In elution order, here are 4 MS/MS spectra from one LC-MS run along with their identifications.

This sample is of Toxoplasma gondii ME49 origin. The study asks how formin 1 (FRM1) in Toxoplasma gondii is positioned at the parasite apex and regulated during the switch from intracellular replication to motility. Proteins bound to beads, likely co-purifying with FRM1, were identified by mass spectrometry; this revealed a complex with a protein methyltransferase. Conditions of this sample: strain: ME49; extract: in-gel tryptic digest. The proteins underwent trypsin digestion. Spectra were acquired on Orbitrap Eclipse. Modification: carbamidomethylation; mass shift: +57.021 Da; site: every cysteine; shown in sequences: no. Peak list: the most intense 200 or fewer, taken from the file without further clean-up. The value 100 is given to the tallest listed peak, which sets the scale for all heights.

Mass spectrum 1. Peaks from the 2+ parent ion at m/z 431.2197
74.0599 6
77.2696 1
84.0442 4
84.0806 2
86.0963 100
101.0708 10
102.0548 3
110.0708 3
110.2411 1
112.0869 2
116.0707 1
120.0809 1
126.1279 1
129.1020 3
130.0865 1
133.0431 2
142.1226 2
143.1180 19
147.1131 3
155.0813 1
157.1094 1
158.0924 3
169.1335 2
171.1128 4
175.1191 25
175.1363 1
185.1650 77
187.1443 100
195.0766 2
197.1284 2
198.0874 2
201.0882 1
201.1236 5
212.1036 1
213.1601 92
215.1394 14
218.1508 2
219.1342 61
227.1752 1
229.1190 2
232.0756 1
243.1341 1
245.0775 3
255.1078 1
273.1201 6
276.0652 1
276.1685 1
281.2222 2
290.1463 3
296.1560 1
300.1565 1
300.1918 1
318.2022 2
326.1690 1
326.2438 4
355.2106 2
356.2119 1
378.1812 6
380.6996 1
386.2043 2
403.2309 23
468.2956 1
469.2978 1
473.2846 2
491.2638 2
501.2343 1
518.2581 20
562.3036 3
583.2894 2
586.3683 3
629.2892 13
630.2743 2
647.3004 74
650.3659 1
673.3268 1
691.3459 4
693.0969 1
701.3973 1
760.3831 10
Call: TLEDLDR (prob. 99%)
Peak assignments:
  74.0599 a1
  84.0442 immonium E-18
  86.0963 immonium L/I
  102.0548 immonium E
  112.0869 immonium R-17
  157.1094 y1-18
  158.0924 y1-17
  175.1191 y1
  187.1443 a2
  197.1284 b2-18
  201.1236 DL-28 internal
  215.1394 b2
  229.1190 DL internal
  243.1341 LE internal
  245.0775 ED internal
  273.1201 y2-17
  290.1463 y2
  326.1690 b3-18
  380.6996 y6^2+
  386.2043 y3-17
  403.2309 y3
  501.2343 y4-17
  518.2581 y4
  629.2892 y5-18
  630.2743 y5-17
  647.3004 y5
  760.3831 y6

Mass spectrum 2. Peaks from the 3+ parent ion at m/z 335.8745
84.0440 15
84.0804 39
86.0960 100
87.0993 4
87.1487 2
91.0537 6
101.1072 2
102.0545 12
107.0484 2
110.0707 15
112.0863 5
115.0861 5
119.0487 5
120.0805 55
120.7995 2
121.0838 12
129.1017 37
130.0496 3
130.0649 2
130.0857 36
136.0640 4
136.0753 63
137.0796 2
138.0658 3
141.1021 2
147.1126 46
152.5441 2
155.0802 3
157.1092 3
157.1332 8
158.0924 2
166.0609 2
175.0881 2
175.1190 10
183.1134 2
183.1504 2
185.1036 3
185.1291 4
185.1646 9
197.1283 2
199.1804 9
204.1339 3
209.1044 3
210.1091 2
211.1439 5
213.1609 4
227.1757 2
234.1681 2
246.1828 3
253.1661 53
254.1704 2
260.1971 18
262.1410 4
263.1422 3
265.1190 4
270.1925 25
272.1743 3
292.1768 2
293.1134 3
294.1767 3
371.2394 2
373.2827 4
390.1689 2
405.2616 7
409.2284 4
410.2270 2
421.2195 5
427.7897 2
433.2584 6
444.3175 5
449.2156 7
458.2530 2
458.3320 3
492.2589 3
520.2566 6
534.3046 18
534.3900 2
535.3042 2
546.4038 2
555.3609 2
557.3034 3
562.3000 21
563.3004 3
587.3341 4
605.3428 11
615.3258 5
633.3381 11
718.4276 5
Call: LRYEALIK (prob. 99%)
Peak assignments:
  84.0440 immonium E-18
  84.0804 immonium K-17
  86.0960 immonium L/I
  87.0993 immonium L/I iso1
  101.1072 immonium K
  102.0545 immonium E
  112.0863 immonium R-17
  129.1017 y1-18
  130.0857 y1-17
  136.0753 immonium Y
  137.0796 immonium Y iso1
  147.1126 y1
  157.1332 AL-28 internal
  185.1291 AL internal
  199.1804 LI-28 internal
  227.1757 LI internal
  253.1661 b2-17
  254.1704 b2-17 iso1
  260.1971 y2
  265.1190 YE-28 internal
  270.1925 b2
  293.1134 YE internal
  373.2827 y3
  405.2616 a3
  433.2584 b3
  444.3175 y4
  449.2156 RYE internal
  534.3046 a4
  535.3042 a4 iso1
  555.3609 y5-18
  562.3000 b4
  563.3004 b4 iso1
  605.3428 a5
  615.3258 b5-18
  633.3381 b5

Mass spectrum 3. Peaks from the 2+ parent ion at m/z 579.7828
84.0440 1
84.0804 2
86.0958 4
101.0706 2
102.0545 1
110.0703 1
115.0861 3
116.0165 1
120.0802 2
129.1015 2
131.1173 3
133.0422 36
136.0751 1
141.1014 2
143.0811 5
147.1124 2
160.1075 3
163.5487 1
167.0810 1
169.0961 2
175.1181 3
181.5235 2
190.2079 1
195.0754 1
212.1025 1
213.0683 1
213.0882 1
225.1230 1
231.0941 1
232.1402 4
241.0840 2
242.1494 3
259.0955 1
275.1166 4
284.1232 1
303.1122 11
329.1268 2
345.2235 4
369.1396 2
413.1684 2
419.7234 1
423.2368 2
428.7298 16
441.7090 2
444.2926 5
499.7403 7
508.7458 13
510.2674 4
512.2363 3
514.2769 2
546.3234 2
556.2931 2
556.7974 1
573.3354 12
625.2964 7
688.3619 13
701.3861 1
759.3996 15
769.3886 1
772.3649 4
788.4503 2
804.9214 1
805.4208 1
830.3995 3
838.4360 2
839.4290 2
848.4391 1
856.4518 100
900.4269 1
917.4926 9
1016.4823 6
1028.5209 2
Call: AACPADEVLGR (prob. 99%)
Peak assignments:
  84.0440 immonium E-18
  86.0958 immonium L/I
  102.0545 immonium E
  115.0861 a2
  133.0422 immonium C(cam)
  141.1014 PA-28 internal
  143.0811 b2
  169.0961 PA internal
  175.1181 y1
  232.1402 y2
  275.1166 a3
  284.1232 PAD internal
  303.1122 b3
  329.1268 ACP internal
  345.2235 y3
  413.1684 PADE internal
  419.7234 y8-18^2+
  428.7298 y8^2+
  444.2926 y4
  499.7403 y9-18^2+
  508.7458 y9^2+
  512.2363 PADEV internal
  573.3354 y5
  688.3619 y6
  759.3996 y7
  838.4360 y8-18
  839.4290 y8-17
  856.4518 y8
  1016.4823 y9

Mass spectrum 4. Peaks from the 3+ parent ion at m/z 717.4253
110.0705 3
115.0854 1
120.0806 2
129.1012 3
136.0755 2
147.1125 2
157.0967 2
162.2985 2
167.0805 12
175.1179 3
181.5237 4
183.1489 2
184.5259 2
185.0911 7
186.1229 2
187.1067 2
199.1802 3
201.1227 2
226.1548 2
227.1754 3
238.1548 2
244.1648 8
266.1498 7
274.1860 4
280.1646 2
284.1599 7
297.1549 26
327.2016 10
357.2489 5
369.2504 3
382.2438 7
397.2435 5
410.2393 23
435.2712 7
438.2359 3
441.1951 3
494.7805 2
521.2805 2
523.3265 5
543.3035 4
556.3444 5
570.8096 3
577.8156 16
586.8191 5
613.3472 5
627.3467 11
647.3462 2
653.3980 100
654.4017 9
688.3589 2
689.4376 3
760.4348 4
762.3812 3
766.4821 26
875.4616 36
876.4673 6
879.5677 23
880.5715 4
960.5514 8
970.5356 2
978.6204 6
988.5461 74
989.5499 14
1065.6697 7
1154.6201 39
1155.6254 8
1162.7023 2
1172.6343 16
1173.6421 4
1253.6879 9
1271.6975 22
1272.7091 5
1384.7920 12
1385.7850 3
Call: IIAHPDLDLPSVLIPAQLPK (prob. 99%)
Peak assignments:
  110.0705 immonium H
  129.1012 y1-18
  147.1125 y1
  157.0967 PS-28 internal
  167.0805 PS-18 internal
  185.0911 PS internal
  187.1067 SV internal
  199.1802 a2
  226.1548 y2-18
  227.1754 b2
  244.1648 y2
  266.1498 PSV-18 internal
  284.1599 PSV internal
  297.1549 PAQ internal
  327.2016 y6^2+
  357.2489 y3
  397.2435 LPSV internal
  410.2393 IPAQ internal
  435.2712 b4
  438.2359 b8^2+
  441.1951 PDLD internal
  494.7805 b9^2+
  543.3035 b10^2+
  556.3444 y5
  577.8156 b11-18^2+
  586.8191 b11^2+
  627.3467 b12-18^2+
  647.3462 b6
  653.3980 y6
  654.4017 y6 iso1
  760.4348 b7
  766.4821 y7
  875.4616 b8
  876.4673 b8 iso1
  879.5677 y8
  880.5715 y8 iso1
  960.5514 a9
  970.5356 b9-18
  988.5461 b9
  989.5499 b9 iso1
  1065.6697 y10
  1154.6201 b11-18
  1155.6254 b11-18 iso1
  1172.6343 b11
  1173.6421 b11 iso1
  1253.6879 b12-18
  1271.6975 b12
  1272.7091 b12 iso1
  1384.7920 b13
  1385.7850 b13 iso1